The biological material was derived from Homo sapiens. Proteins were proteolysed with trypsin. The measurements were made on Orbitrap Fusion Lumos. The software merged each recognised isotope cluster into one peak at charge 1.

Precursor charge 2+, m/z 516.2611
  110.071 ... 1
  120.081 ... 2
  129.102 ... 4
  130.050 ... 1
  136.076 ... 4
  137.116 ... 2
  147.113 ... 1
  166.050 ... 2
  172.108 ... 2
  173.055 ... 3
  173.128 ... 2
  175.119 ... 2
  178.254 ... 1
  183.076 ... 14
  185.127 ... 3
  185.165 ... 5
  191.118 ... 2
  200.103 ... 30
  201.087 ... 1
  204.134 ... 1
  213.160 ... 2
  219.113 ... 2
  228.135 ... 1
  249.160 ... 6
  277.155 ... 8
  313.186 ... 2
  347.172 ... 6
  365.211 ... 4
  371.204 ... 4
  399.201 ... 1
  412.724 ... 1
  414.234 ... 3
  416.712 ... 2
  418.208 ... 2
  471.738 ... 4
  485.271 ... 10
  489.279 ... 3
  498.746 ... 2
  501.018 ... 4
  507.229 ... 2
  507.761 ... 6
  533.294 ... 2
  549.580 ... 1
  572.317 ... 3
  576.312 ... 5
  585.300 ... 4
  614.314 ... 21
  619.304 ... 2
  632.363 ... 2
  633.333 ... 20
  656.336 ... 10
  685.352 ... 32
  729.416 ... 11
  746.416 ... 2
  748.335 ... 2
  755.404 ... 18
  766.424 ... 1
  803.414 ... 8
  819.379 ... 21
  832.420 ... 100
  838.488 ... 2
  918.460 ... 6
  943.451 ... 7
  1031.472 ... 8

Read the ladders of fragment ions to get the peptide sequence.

The precursor appears at m/z 516.2611 with charge 2+; its neutral mass is 1030.508 Da.

y ions in order from the C-terminus, measured from water plus a proton (19.018):
y1 185.127: +166.109 = R(+10.01)
y2 313.186: +128.059 = Q
y3 414.234: +101.048 = T
y4 485.271: +71.037 = A
y5 614.314: +129.043 = E
y6 685.352: +71.038 = A
y7 832.420: +147.068 = F
Intact peptide (MH+) less the final y ion: 199.09 = tentatively A + Q, order unknown

b series, reading in from the N-terminus, initial value a proton (1.007):
b2 200.103: +199.096 = tentatively A + Q, order unknown
b3 347.172: +147.069 = F
b4 418.208: +71.036 = A

So far the sequence reads <199.096>FAEATQR(+10.01), with masses in place of the unread parts.

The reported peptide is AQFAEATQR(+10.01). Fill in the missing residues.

199.096: AQ, 199.096 by calculation
Whole peptide: calculated 1030.507 Da, measured 1030.508.

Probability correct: 99%
Assignments:
- y1, 185.127
- y2, 313.186
- y3, 414.234
- y4, 485.271
- y5, 614.314
- y6, 685.352
- y7, 832.420
- y7^2+, 416.712
- b2, 200.103
- b3, 347.172
- b4, 418.208
- y8-17, 943.451
- y8-18^2+, 471.738
- b2-17, 183.076
- a2, 172.108
- int FA-28, 191.118
- int AE, 201.087
- int FA, 219.113
- F immonium, 120.081